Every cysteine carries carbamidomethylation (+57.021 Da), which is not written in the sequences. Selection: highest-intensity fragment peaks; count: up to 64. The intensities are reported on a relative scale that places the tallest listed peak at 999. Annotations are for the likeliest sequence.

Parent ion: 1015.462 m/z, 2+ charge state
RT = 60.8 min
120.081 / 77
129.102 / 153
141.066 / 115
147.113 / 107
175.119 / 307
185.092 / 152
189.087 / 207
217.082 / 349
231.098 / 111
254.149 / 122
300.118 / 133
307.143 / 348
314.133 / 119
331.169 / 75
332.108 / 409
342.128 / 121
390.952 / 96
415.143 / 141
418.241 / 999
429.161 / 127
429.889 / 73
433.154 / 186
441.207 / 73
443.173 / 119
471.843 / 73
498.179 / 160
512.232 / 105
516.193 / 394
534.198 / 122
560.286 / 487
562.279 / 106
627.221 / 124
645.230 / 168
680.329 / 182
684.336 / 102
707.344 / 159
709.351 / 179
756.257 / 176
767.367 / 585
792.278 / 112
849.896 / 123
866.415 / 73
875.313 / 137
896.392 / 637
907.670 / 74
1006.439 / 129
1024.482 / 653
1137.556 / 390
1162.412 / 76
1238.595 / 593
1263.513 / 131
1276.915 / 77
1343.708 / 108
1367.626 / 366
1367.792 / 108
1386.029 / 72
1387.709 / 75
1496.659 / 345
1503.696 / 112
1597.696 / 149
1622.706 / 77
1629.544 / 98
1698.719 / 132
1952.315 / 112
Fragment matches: y1 +R at 175.119, y4 +GSV at 418.241, y6 +FD at 680.329, y7 +S at 767.367, y12^2 at 684.336, b2 +SE at 217.082, b3 +D at 332.108, b4 +T at 433.154, b5 +T at 534.198, b7 +EE at 792.278, b9 +TL at 1006.439, y10-H2O^2 at 560.286, b4-H2O at 415.143, b5-H2O at 516.193, b6-H2O at 645.230, b8-H2O at 875.313, a2 at 189.087, imm. F at 120.081
Top hit: SEDTTEETLKESFDGSVR
P(correct): 0.99
Next best: none close
PTMs: none
Theoretical neutral mass: 2028.9124 Da
Share of listed intensity explained: 40%
Bonds covered: 11 of 17
Protein match: Nucleolin (NCL, P19338)
Location: 580-597
Order not fixed by the main ion series: S1-E2, T8-L9, K10-E11, F13-D14, G15-V17

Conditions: The sample was sourced from Homo sapiens. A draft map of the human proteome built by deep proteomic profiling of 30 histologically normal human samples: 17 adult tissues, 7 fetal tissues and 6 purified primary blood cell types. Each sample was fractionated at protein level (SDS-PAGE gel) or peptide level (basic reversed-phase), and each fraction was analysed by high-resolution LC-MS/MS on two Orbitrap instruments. Conditions of this sample: clinical group: histologically normal; time: adult; material: ovary; extract: basic reversed-phase peptide fractionation; method: basic reversed-phase fractionation, LTQ Orbitrap Elite; fraction: 21. The fragmentation method was HCD.